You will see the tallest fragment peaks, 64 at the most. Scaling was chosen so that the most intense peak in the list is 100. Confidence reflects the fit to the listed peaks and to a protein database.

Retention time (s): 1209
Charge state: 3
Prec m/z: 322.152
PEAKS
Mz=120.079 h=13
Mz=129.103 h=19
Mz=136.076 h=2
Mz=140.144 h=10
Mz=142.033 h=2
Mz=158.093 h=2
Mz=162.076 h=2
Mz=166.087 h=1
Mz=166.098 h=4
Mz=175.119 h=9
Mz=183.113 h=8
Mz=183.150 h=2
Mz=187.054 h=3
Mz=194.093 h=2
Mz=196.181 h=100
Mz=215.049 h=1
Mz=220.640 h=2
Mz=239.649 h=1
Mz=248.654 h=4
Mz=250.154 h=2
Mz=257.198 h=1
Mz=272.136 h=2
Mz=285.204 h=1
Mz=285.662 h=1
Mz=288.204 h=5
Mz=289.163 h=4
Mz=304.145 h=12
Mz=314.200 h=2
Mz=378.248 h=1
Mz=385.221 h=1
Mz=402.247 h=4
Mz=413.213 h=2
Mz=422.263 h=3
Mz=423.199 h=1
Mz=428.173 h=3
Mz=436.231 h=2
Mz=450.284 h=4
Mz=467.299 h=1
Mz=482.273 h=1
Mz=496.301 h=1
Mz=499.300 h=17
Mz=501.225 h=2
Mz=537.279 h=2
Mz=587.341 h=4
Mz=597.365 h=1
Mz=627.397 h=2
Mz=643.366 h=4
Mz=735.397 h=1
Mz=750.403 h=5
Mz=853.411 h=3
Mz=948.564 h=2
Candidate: (-17.03)-QCGRTFNR [confident, 99%]
Monoisotopic mass: 963.4345 Da
Intensity explained: 12%
Bond coverage: 6 of 7
Protein: Zinc finger protein 783 (ZNF783, Q6ZMS7)
Residues: 498-505
Measured neutral mass: 963.434 Da
Residues whose order the peaks leave open: G3-R4
Fragment matches:
158.093	y(1)-NH3
175.119	y(1)
187.054	a(2)
215.049	b(2)
272.136	y(2)-NH3
289.163	y(2)
428.173	b(4)
436.231	y(3)
537.279	y(4)
750.403	y(6)
853.411	y(7)

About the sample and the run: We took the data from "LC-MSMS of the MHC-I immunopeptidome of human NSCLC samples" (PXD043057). Sample source (organism): Homo sapiens. Recorded for this sample: material: lung tumor tissue; clinical group: non-small cell lung carcinoma; extract: MHC class I immunoprecipitation (W6/32), eluted peptides. Measurement was carried out with no protease digestion. MS used: orbitrap.